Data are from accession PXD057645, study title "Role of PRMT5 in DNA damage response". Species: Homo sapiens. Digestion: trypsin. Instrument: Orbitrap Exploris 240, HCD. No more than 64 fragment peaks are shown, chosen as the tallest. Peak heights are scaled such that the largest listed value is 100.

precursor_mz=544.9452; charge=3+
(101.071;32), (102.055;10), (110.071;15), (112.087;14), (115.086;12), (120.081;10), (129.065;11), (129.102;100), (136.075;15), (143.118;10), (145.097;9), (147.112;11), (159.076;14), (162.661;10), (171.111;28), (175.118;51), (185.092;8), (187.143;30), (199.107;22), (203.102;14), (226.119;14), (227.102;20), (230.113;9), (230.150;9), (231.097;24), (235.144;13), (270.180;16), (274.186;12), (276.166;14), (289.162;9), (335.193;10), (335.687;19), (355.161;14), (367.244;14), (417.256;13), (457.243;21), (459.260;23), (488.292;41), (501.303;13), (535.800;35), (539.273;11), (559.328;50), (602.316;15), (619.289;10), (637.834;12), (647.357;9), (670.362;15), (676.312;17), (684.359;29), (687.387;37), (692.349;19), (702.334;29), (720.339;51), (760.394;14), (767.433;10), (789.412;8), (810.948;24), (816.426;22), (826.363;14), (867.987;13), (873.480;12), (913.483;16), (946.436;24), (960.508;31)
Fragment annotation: 175.118 [y1] | 720.339 [b6] | 559.328 [y5] | 488.292 [y4] | 687.387 [y6] | 101.071 [Imm-Q] | 702.334 [b6-H2O] | 946.436 [b8] | 816.426 [y7] | 457.243 [y8 2+] | 335.687 [y6-NH3 2+] | 692.349 [a6] | 913.483 [y8] | 670.362 [y6-NH3] | 355.161 [int. PEQ] | 112.087 [Imm-R-NH3] | 417.256 [y3] | 539.273 [prec-NH3 3+] | 120.081 [Imm-F] | 102.055 [Imm-E] | 619.289 [b5] | 289.162 [y2]
First choice: NNRFSTPEQAAKNR
Chance of being right: 99%
Elemental formula: C67H109N25O23; Precursor mass error: +0.6 ppm; Intensity explained: 41%; Bond coverage: 9 of 13; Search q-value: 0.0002; Protein match: Heterogeneous nuclear ribonucleoprotein L (HNRNPL, P14866); Protein positions: 482-495; Organism: Homo sapiens; Order not fixed by the main ion series: N1-S5